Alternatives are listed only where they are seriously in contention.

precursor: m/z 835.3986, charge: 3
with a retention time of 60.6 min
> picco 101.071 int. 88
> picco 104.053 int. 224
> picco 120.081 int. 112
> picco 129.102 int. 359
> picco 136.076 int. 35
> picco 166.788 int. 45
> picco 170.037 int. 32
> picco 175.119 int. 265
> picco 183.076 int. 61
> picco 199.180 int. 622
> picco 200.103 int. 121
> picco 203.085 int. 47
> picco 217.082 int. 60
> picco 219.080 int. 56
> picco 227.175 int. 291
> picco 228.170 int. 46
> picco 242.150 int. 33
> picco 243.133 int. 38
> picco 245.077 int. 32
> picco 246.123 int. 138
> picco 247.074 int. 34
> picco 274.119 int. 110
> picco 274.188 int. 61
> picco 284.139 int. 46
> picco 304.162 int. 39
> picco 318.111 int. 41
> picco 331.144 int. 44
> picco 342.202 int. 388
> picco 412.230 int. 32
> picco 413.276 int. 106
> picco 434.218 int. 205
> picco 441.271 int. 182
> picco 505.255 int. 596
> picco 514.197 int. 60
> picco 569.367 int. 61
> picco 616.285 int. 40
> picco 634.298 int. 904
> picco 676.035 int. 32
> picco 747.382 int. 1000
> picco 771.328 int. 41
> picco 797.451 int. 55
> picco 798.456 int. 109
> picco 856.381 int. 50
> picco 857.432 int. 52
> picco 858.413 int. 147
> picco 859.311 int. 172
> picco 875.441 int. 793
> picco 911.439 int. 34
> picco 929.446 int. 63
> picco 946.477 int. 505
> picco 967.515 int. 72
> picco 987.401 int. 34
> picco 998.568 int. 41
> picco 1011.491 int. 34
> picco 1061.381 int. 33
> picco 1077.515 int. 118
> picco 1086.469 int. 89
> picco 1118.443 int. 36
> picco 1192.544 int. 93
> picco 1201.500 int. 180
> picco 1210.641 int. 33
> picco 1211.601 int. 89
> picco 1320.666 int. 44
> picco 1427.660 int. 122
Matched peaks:
y1	175.119
y2	274.188
y3	434.218
y4	505.255
y5	634.298
y6	747.382
y7	875.441
y8	946.477
y9	1077.515
y10	1192.544
b2	227.175
b3	342.202
b4	441.271
b5	569.367
b10	1211.601
b12	1427.660
y5-H2O	616.285
y7-H2O	857.432
y7-NH3	858.413
y8-NH3	929.446
a2	199.180
a4	413.276
int(AQ)	200.103
int(MA)	203.085
int(TD)	217.082
int(DM-CO)	219.080
int(VK)	228.170
int(QL)	242.150
int(LE)	243.133
int(DE)	245.077
int(DM)	247.074
int(PW)	284.139
int(DMA)	318.111
int(MAQ)	331.144
int(PWDD)	514.197
Imm-Q	101.071
Imm-M	104.053
Hits:
* LLDVKPWDDETDMAQLEAC[Carbamidomethyl]VR (99%)
Mods: carbamidomethylation on C19; Molecular formula: C107H170N28O37S2; Error: +0.7 ppm; Intensity explained: 79%; Measured neutral mass: 2503.174 Da; Order taken from the database: P6-E10

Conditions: Taxonomy: Homo sapiens. The data were collected using HCD fragmentation.